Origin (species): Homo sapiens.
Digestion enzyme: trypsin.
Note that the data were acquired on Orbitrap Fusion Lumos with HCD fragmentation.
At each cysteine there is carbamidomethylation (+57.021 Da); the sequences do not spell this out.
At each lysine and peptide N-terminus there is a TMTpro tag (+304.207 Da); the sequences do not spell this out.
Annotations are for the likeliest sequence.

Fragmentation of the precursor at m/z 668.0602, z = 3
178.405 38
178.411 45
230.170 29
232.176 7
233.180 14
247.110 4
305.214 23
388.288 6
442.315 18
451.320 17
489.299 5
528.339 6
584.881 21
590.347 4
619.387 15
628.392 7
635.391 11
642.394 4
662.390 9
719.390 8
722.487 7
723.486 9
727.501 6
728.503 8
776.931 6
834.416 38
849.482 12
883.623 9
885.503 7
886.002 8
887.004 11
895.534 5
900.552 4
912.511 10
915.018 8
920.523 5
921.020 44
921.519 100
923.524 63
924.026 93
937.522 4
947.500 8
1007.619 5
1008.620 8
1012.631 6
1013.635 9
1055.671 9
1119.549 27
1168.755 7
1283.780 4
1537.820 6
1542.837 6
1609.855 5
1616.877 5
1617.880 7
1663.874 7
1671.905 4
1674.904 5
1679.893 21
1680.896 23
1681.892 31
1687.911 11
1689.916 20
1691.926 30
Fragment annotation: 305.21 (tag ion); 442.32 (y2++); 451.32 (y1+); 489.30 (b2+); 528.34 (y4++); 584.88 (y5++); 590.35 (b3+); 642.39 (y6++); 662.39 (p-NH3+++); 719.39 (b4+); 834.42 (b5+); 883.62 (y2+); 947.50 (b6+); 1055.67 (y4+); 1119.55 (b8+); 1168.76 (y5+); 1283.78 (y6+)
Shortlist:
#1 PSTEDLGDKK - almost certain
Modified residues: only the fixed ones
Calculated monoisotopic mass: 2001.1564 Da
Cleavages seen: 7 of 9
Organism: Homo sapiens
Residues the ladder does not order: P1-S2, G7-D8